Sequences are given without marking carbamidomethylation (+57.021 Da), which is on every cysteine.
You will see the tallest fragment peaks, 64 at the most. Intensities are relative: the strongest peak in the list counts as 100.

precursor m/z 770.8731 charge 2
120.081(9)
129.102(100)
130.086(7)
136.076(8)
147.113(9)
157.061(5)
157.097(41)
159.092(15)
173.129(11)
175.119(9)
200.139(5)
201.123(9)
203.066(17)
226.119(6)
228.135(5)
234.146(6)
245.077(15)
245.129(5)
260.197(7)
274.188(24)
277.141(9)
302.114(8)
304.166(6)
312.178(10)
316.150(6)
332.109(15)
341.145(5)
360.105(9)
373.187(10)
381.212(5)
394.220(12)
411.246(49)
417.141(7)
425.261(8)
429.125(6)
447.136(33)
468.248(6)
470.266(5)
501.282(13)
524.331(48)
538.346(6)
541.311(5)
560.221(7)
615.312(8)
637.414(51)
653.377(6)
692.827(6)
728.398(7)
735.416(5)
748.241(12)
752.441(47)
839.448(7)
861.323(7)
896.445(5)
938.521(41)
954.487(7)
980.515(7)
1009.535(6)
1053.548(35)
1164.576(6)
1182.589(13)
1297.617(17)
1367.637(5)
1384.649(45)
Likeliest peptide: (carb)-ISDEDWDIIHRV (0.99)
Molecular formula: C67H101N19O23; Theoretical neutral mass: 1539.7318 Da; Mass error: -0.1 ppm; Cleavages seen: 10 of 11; Source protein: Peroxisomal multifunctional enzyme type 2 (HSD17B4, P51659); Protein positions: 111-122; Neutral mass: 1539.732 Da; Residues the ladder does not order: R11-V12
Fragment annotation:
y2 274.19
y3 411.25
y4 524.33
y5 637.41
y6 752.44
y7 938.52
y8 1053.55
y9 1182.59
y10 1297.62
y11 1384.65
y11^2+ 692.83
b1 157.10
y3-NH3 394.22
y6-NH3 735.42
y9-H2O 1164.58
b2-H2O 226.12
b3-H2O 341.15
a1 129.10
int(SD) 203.07
int(DE) 245.08
int(DW) 302.11
int(SDE) 332.11
int(DED) 360.11
int(DWD) 417.14
int(SDED) 447.14
immonium W 159.09

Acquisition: Taxonomy: Homo sapiens. Recorded for this sample: clinical group: histologically normal; time: adult; material: monocytes; extract: basic reversed-phase peptide fractionation; method: basic reversed-phase fractionation, LTQ Orbitrap Elite; fraction: 05. Spectra were acquired by HCD fragmentation.